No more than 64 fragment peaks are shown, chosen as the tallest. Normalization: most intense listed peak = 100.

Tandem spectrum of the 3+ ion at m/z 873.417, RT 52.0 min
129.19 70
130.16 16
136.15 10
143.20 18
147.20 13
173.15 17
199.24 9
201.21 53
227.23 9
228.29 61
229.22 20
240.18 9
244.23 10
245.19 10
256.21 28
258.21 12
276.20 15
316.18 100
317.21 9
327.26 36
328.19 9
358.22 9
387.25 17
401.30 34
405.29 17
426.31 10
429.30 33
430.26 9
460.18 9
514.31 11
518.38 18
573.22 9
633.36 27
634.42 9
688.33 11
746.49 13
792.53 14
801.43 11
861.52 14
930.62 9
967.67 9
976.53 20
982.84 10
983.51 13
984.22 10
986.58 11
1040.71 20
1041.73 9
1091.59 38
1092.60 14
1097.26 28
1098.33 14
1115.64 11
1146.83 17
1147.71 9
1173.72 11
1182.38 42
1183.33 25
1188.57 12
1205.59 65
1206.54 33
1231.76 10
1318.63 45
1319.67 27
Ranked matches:
#1 (+57.02)-VVAVIDC(+57.02)GEKFVEEGHSNSDEIK (confidence 0.65)
Observed mass: 2617.229 Da
Assigned peaks:
129.19 70 a1 or y1-H2O
130.16 16 n/a
136.15 10 n/a
143.20 18 n/a
147.20 13 y1
173.15 17 n/a
199.24 9 n/a
201.21 53 n/a
227.23 9 n/a
228.29 61 a2
229.22 20 n/a
240.18 9 n/a
244.23 10 n/a
245.19 10 n/a
256.21 28 b2
258.21 12 n/a
276.20 15 n/a
316.18 100 n/a
317.21 9 n/a
327.26 36 b3
328.19 9 n/a
358.22 9 n/a
387.25 17 n/a
401.30 34 n/a
405.29 17 n/a
426.31 10 b4
429.30 33 n/a
430.26 9 n/a
460.18 9 n/a
514.31 11 n/a
518.38 18 n/a
573.22 9 y5-H2O
633.36 27 n/a
634.42 9 n/a
688.33 11 n/a
746.49 13 n/a
792.53 14 y7
801.43 11 n/a
861.52 14 n/a
930.62 9 n/a
967.67 9 n/a
976.53 20 n/a
982.84 10 y17²⁺
983.51 13 n/a
984.22 10 n/a
986.58 11 y9
1040.71 20 y18²⁺
1041.73 9 n/a
1091.59 38 n/a
1092.60 14 n/a
1097.26 28 y19²⁺
1098.33 14 n/a
1115.64 11 y10 or b20²⁺
1146.83 17 y20²⁺
1147.71 9 n/a
1173.72 11 n/a
1182.38 42 y21²⁺
1183.33 25 n/a
1188.57 12 n/a
1205.59 65 n/a
1206.54 33 n/a
1231.76 10 y22²⁺
1318.63 45 n/a
1319.67 27 n/a

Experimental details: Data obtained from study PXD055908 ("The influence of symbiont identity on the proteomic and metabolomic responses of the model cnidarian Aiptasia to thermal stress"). organism=Exaiptasia diaphana. Digestion protease: trypsin. Instrument = Orbitrap Fusion Lumos; fragmentation = HCD. Fragment masses are of low resolution, good to about 0.5 m/z.